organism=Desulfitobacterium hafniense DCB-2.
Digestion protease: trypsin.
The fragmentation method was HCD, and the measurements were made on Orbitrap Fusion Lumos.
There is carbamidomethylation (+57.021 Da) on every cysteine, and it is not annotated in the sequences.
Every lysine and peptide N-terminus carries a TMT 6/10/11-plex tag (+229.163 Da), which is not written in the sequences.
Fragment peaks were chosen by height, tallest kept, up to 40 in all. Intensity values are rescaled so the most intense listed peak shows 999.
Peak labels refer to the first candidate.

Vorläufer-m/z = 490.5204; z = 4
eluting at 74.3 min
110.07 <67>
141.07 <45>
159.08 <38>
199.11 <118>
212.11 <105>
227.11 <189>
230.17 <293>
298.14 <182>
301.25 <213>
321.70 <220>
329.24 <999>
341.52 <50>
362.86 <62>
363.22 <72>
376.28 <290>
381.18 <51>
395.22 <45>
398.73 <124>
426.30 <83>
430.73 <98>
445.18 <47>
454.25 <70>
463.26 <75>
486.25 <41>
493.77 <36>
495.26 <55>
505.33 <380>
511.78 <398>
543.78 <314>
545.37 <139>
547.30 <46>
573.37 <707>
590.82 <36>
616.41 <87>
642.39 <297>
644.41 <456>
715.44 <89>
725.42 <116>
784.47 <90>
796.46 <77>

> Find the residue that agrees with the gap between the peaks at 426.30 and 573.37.
They sit 147.07 apart, and that matches phenylalanine (F) (residue mass 147.07).

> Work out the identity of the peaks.
y_1 376.28, y_2 505.33, y_3 642.39, y_3++ 321.70, y_4++ 395.22, y_5++ 430.73, y_6++ 495.26, y_7++ 543.78, y_7+++ 362.86, b_1 329.24, b_2 426.30, b_3 573.37, b_4 644.41, b_5 715.44, y_4-CH4SO 725.42, y_4-CH4SO++ 363.22, y_5-CH4SO 796.46, y_5-CH4SO++ 398.73, y_6-CH4SO++ 463.26, y_6-H2O++ 486.25, y_7-CH4SO++ 511.78, b_6-H2O 784.47, a_1 301.25, a_3 545.37, a_4 616.41, internal AS-H2O 141.07, internal AS 159.08, internal PE-CO 199.11, internal PE 227.11, internal APE 298.14, internal PEAM(ox) 445.18, immonium H 110.07, intact tag 230.17

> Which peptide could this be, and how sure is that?
  VPFAASAPEAM(ox)HEK: near certain, 99%

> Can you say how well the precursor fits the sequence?
Calculated m/z: 490.5157; error: +9.6 ppm.